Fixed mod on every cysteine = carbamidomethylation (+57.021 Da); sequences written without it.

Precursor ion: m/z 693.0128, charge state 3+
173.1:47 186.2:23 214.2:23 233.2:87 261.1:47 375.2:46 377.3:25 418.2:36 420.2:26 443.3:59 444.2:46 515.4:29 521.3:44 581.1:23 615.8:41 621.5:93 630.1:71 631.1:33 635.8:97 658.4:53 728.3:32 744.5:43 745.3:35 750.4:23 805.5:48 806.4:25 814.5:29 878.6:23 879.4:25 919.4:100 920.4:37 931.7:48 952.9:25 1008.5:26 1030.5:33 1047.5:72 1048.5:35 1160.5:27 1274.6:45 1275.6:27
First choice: TAPYR[Deamidated]NVNIQNFHTSWK - fair; else TAPYRNVN[Deamidated]IQNFHTSWK - speculative
Too few site-determining ions to place the modification firmly.
Protein match: Alpha-actinin-2 (ACTN2, P35609)
Protein positions: 165-181
Observed mass: 2076.017 Da
Annotated peaks for the leading candidate: 173.1 (b2) | 420.2 (y3) | 515.4 (y8-H2O++) | 521.3 (y4) | 581.1 (y9++) | 635.8 (y15+++) | 658.4 (y5) | 744.5 (y12++) | 805.5 (y6) | 806.4 (y6 isotope) | 919.4 (y7) | 920.4 (y7 isotope) | 952.9 (y15++) | 1030.5 (b9) | 1047.5 (y8) | 1048.5 (y8 isotope) | 1160.5 (y9) | 1274.6 (y10) | 1275.6 (y10 isotope)

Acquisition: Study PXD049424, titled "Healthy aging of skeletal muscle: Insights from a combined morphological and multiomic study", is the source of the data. The sample under study is from Homo sapiens. Label-free proteomic profiling of healthy human skeletal muscle biopsies from two groups, to describe molecular differences in muscle under physiological conditions. The proteomes of the two groups were compared as part of a combined morphological, transcriptomic and proteomic study. Conditions of this sample: material: skeletal muscle biopsy; clinical group: healthy (no neuromuscular disorder); extract: whole tissue protein lysate, tryptic digest. Peptides were produced with trypsin as the protease. Measured on Orbitrap Fusion Lumos (HCD). Fragment m/z values are accurate only to about 0.5.